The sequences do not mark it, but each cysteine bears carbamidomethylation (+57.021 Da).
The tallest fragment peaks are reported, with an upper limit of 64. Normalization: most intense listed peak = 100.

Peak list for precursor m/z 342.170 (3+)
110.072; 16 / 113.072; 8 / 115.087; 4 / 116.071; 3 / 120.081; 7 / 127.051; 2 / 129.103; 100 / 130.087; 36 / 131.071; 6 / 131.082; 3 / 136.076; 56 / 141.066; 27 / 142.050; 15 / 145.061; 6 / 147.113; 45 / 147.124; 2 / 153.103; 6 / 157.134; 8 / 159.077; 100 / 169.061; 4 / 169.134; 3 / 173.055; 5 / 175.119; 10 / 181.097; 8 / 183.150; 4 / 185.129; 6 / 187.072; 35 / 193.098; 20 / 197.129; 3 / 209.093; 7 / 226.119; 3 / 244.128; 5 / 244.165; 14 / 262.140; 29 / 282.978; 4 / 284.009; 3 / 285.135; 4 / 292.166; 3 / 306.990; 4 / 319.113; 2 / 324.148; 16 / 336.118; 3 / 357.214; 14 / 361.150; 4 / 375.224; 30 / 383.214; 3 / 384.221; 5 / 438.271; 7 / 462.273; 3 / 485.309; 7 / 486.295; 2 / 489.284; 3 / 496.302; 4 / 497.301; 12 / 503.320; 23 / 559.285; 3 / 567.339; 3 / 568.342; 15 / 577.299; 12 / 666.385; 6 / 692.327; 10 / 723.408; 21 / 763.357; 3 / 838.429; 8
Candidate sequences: {"N(deam)ADGYKLDK": "99%"}
Mods: deamidation on N1 | Formula: C44H69N11O17 | Theoretical neutral mass: 1023.4873 Da | Share of listed intensity explained: 65% | Bonds covered: 7 of 8 | Taxon: Homo sapiens | Order not shown by the fragments: N1-A2
Peak assignments:
110.072; 16 (none) / 113.072; 8 (none) / 115.087; 4 (none) / 116.071; 3 (none) / 120.081; 7 (none) / 127.051; 2 (none) / 129.103; 100 (y1-H2O) / 130.087; 36 (y1-NH3) / 131.071; 6 (none) / 131.082; 3 (none) / 136.076; 56 (Y immonium) / 141.066; 27 (none) / 142.050; 15 (none) / 145.061; 6 (DG-CO internal) / 147.113; 45 (y1) / 147.124; 2 (none) / 153.103; 6 (none) / 157.134; 8 (none) / 159.077; 100 (a2) / 169.061; 4 (b2-H2O) / 169.134; 3 (none) / 173.055; 5 (DG internal) / 175.119; 10 (none) / 181.097; 8 (none) / 183.150; 4 (none) / 185.129; 6 (none) / 187.072; 35 (b2) / 193.098; 20 (none) / 197.129; 3 (none) / 209.093; 7 (none) / 226.119; 3 (none) / 244.128; 5 (y2-H2O) / 244.165; 14 (none) / 262.140; 29 (y2) / 282.978; 4 (none) / 284.009; 3 (none) / 285.135; 4 (none) / 292.166; 3 (YK internal) / 306.990; 4 (none) / 319.113; 2 (none) / 324.148; 16 (none) / 336.118; 3 (DGY internal) / 357.214; 14 (y3-H2O) / 361.150; 4 (none) / 375.224; 30 (y3) / 383.214; 3 (none) / 384.221; 5 (none) / 438.271; 7 (none) / 462.273; 3 (GYKL internal) / 485.309; 7 (y4-H2O) / 486.295; 2 (y4-NH3) / 489.284; 3 (none) / 496.302; 4 (none) / 497.301; 12 (none) / 503.320; 23 (y4) / 559.285; 3 (none) / 567.339; 3 (none) / 568.342; 15 (none) / 577.299; 12 (none) / 666.385; 6 (y5) / 692.327; 10 (none) / 723.408; 21 (y6) / 763.357; 3 (b7) / 838.429; 8 (y7)

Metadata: The sample was taken from Homo sapiens. Sample details: strain: HEK293T; material: cells; method: Q Exactive, data-dependent MS/MS. The protease used was trypsin. Acquired with HCD fragmentation.